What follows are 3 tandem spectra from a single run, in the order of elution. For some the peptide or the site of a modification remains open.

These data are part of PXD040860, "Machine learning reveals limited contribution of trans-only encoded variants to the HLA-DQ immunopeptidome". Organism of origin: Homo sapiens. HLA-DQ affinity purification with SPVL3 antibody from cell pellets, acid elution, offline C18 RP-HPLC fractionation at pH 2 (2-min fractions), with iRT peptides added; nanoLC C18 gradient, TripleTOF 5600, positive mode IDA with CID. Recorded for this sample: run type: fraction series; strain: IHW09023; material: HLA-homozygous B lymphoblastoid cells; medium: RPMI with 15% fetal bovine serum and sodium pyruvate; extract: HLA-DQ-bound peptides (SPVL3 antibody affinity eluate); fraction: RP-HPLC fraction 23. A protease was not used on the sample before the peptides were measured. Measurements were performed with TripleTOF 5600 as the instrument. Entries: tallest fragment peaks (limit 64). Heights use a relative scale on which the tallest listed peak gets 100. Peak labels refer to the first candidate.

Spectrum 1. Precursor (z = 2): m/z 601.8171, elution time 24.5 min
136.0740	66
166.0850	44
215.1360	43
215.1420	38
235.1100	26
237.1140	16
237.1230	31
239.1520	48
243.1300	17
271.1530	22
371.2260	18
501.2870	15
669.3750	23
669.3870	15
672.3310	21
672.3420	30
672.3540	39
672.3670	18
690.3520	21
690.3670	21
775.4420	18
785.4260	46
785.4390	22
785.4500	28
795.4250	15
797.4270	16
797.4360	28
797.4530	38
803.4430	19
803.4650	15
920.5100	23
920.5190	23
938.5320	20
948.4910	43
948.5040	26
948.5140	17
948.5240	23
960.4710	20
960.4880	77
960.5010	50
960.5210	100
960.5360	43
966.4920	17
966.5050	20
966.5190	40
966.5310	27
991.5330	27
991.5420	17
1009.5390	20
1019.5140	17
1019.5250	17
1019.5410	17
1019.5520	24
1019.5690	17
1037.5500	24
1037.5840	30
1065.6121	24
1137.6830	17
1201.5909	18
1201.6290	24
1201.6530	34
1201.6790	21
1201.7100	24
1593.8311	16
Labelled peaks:
m/z 960.4880: y_7
m/z 136.0740: immonium Y
m/z 785.4260: b_6-18
m/z 166.0850: y_1
m/z 948.4910: b_7-18
m/z 215.1420: a_2
m/z 237.1230: y_2
m/z 672.3420: b_5-18
m/z 1037.5500: b_8
m/z 669.3750: y_5
m/z 690.3520: b_5
m/z 1009.5390: a_8
m/z 966.5050: b_7
m/z 803.4430: b_6
m/z 775.4420: a_6
m/z 1019.5250: b_8-18
m/z 243.1300: b_2
m/z 797.4270: y_6
Candidate peptides: {"ELYQRIYAF": "confident"}

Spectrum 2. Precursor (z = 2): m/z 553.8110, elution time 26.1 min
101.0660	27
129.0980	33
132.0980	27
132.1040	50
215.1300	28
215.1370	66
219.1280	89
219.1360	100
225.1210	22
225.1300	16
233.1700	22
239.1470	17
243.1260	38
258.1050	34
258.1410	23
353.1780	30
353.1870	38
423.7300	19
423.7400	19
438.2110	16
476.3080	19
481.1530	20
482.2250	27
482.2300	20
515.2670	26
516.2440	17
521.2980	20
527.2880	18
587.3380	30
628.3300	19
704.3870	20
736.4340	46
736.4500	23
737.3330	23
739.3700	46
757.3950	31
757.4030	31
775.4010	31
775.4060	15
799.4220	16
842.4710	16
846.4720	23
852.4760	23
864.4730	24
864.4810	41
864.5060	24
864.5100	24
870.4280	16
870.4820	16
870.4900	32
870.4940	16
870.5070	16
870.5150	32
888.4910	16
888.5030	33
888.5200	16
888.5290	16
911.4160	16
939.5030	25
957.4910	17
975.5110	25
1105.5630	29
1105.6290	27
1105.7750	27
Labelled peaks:
m/z 219.1360: y_2
m/z 215.1370: a_2
m/z 132.1040: y_1
m/z 736.4340: y_6
m/z 864.4810: y_7
m/z 243.1260: b_2
m/z 757.3950: b_6-18
m/z 775.4010: b_6
m/z 353.1780: b_3-18
m/z 482.2250: b_4-18
m/z 975.5110: b_8
m/z 846.4720: y_7-18
m/z 225.1210: b_2-18
m/z 628.3300: b_5
m/z 423.7400: y_7-18^2
m/z 957.4910: b_8-18
m/z 888.4910: b_7
m/z 870.4820: b_7-18
Candidate peptides: {"ELQEKFLSL": "fairly confident"}

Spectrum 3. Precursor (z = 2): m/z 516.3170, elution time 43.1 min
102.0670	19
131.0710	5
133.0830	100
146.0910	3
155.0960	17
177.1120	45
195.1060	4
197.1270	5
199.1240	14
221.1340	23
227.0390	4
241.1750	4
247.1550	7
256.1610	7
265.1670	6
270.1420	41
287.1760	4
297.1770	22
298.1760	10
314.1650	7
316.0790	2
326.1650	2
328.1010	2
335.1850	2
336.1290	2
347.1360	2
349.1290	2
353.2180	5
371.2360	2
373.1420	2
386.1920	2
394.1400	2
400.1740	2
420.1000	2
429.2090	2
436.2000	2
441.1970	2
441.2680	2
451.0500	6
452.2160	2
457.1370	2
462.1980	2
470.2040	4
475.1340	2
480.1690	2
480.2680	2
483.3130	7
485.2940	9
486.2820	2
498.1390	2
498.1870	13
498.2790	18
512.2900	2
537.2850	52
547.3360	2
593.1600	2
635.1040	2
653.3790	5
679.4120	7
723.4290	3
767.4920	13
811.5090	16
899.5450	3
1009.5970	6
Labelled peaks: no assignments
Candidate peptides: unknown